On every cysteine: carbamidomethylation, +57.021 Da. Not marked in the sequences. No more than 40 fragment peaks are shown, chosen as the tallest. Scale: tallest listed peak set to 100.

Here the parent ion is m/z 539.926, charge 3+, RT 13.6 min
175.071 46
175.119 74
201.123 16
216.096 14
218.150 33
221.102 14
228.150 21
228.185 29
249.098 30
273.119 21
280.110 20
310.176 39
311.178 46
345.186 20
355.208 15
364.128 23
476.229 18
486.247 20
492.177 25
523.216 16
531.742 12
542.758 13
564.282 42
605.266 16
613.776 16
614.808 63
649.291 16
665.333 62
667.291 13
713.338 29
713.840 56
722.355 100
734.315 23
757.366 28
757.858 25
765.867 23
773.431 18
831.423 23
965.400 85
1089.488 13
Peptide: SSNTTEQIRDMHAK
Estimated probability: 99%
Lower-ranked matches: n/a
Calculated monoisotopic mass: 1616.7577 Da
Explained intensity: 45%
Bond coverage: 9 of 13
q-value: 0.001
From protein: Superoxide dismutase [Cu-Zn] (SOD3, A0A9L0SUY6)
Protein positions: 80-93
Taxon: Equus caballus
Precursor neutral mass: 1616.756 Da
Order taken from the database: E6-I8, R9-D10, A13-K14
Annotated peaks: y2 at 218.150; y3 at 355.208; y4 at 486.247; y6 at 757.366; y9^2+ at 564.282; y10^2+ at 614.808; y11^2+ at 665.333; y12^2+ at 722.355; y13^2+ at 765.867; b2 at 175.071; y2-NH3 at 201.123; y12-H2O^2+ at 713.338; y12-NH3^2+ at 713.840; internal NT at 216.096

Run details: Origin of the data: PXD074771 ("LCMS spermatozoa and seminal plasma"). The sample comes from Equus caballus. Recorded for this sample: material: seminal plasma. The proteins had been digested by trypsin. MS2 spectra: HCD, acquired on Q Exactive HF.